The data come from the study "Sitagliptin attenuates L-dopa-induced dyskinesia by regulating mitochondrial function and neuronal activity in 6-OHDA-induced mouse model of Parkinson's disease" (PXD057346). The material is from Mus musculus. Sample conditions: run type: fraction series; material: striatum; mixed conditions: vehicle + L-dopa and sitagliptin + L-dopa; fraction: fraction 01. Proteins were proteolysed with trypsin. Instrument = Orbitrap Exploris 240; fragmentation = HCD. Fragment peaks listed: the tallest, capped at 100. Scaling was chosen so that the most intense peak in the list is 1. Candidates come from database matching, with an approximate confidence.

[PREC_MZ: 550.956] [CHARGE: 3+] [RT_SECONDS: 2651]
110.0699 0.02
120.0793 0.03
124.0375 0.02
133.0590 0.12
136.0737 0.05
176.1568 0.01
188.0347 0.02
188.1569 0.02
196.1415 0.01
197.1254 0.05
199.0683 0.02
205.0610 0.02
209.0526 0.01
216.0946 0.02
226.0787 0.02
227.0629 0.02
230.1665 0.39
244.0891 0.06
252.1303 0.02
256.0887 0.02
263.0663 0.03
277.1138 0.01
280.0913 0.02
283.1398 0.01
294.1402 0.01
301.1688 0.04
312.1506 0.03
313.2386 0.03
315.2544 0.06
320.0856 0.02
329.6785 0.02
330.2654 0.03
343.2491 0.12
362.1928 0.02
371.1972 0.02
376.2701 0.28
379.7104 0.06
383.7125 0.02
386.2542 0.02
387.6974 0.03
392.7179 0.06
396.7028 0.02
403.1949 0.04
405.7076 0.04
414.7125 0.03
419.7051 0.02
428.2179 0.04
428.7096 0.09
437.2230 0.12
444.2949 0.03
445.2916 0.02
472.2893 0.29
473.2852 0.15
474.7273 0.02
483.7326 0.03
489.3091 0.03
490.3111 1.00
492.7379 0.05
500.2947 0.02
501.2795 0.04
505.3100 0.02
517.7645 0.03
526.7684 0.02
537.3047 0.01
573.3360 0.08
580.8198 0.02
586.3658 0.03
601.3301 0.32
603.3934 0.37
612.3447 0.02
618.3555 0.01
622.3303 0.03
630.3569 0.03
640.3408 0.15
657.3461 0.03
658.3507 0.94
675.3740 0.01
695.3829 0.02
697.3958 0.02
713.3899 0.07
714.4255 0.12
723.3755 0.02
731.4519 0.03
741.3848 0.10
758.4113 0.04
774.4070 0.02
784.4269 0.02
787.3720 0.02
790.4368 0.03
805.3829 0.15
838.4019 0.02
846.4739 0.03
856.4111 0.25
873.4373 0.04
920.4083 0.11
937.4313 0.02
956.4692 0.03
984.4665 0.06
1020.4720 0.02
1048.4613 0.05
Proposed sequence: [TMT6plex]-IEEGM[Oxidation]DQINK[TMT6plex], probability 99%
Modified residues: a TMT 6/10/11-plex tag on the N-terminus, oxidation on M5 and a TMT 6/10/11-plex tag on K10
Chemical formula: C64[13C]8H121N15[15N]2O24S
Fragment ions:
  376.27 y1 +K[TMT6plex]
  490.31 y2 +N
  603.39 y3 +I
  731.45 y4 +Q
  846.47 y5 +D
  343.25 b1 +[TMT6plex]-I
  472.29 b2 +E
  601.33 b3 +E
  658.35 b4 +G
  805.38 b5 +M[Oxidation]
  920.41 b6 +D
  1048.46 b7 +Q
  473.29 y2-NH3
  586.37 y3-NH3
  714.43 y4-NH3
  640.34 b4-H2O
  741.38 b5-CH4SO
  787.37 b5-H2O
  856.41 b6-CH4SO
  984.47 b7-CH4SO
  315.25 a1
  444.29 a2
  573.34 a3
  630.36 a4
  1020.47 a7
  205.06 GM[Oxidation] internal
  216.09 DQ-CO internal
  244.09 DQ internal
  263.07 M[Oxidation]D internal
  320.09 GM[Oxidation]D internal
  230.17 intact tag